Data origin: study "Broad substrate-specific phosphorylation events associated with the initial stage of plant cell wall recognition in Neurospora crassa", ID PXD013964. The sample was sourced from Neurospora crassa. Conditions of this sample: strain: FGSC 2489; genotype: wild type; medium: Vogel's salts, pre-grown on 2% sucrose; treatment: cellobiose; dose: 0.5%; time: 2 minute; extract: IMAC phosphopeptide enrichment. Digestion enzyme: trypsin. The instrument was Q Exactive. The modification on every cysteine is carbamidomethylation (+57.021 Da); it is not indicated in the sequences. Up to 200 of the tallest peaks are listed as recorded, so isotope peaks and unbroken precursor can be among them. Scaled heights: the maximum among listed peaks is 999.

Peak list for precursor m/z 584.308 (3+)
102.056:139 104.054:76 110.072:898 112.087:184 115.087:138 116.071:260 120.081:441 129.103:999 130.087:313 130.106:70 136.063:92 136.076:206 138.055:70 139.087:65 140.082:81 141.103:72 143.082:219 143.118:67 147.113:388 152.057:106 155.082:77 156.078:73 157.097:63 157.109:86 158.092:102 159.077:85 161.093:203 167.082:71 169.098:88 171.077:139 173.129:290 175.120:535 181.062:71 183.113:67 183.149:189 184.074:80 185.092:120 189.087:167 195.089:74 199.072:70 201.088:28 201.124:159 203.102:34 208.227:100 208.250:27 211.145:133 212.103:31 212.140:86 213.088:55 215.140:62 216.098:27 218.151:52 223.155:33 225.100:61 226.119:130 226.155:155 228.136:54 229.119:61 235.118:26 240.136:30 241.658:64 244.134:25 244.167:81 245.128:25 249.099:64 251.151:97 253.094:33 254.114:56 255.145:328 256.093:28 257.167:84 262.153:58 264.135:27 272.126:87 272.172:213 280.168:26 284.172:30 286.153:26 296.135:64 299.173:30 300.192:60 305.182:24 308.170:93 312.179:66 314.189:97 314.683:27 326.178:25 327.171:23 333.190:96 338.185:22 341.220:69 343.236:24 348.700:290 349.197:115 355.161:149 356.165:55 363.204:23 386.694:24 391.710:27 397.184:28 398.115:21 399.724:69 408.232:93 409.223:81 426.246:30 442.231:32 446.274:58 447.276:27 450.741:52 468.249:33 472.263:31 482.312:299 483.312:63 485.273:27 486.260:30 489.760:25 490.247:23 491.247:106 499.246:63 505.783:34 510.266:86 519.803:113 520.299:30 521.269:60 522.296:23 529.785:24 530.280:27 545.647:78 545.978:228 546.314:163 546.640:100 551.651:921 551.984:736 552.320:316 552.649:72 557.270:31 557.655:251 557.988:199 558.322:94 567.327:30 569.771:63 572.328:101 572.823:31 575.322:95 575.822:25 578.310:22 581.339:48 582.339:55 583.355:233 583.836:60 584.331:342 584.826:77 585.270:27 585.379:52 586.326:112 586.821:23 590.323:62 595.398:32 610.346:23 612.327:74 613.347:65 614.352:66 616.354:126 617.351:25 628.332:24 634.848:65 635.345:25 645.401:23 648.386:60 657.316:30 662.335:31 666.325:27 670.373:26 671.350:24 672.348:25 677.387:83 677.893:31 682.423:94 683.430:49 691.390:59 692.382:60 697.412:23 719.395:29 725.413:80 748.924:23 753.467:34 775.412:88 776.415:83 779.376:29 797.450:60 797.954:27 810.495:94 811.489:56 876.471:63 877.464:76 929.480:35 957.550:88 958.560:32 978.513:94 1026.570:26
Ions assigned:
551.651	precursor-H3PO4³⁺
551.984	precursor-H3PO4³⁺ isotope
175.120	y1
120.081	imm. F
255.145	y2-NH3
552.320	precursor-H3PO4³⁺ 2nd isotope
482.312	y4
348.700	b6-H3PO4²⁺
272.172	y2
112.087	imm. R-NH3
586.326	b11-H3PO4²⁺
158.092	y1-NH3
314.189	b5²⁺
682.423	y6
810.495	y8
957.550	y9
157.109	y1-H2O
257.167	b4²⁺
634.848	b12-H3PO4²⁺
241.658	y4²⁺
569.771	b10-H2O²⁺
483.312	y4 isotope
692.382	y13-H3PO4²⁺
691.390	b13-H3PO4²⁺
450.741	b8-H3PO4²⁺
683.430	y6 isotope
753.467	y7
595.398	y5
958.560	y9 isotope
486.260	b9-H3PO4²⁺
216.098	int(GAS)
1026.570	y10-H3PO4
635.345	b12-H3PO4²⁺ isotope
305.182	b5-H2O²⁺
529.785	b10-H3PO4²⁺
748.924	y14-H3PO4²⁺
610.346	b5-NH3
578.310	precursor-H2O³⁺
Proposed sequence: RLSRNS[Phospho]FGASLPIPR (high, 90%); else RLS[Phospho]RNSFGASLPIPR (very low, 5%)
Localization is not certain.
PTMs: phosphorylation on S6; Molecular formula: C73H124N25O23P; Calculated mass: 1749.9040 Da; Intensity explained: 29%; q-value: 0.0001; Protein match: HAD-superfamily hydrolase (cut-1, V5IM63); Location: 108-122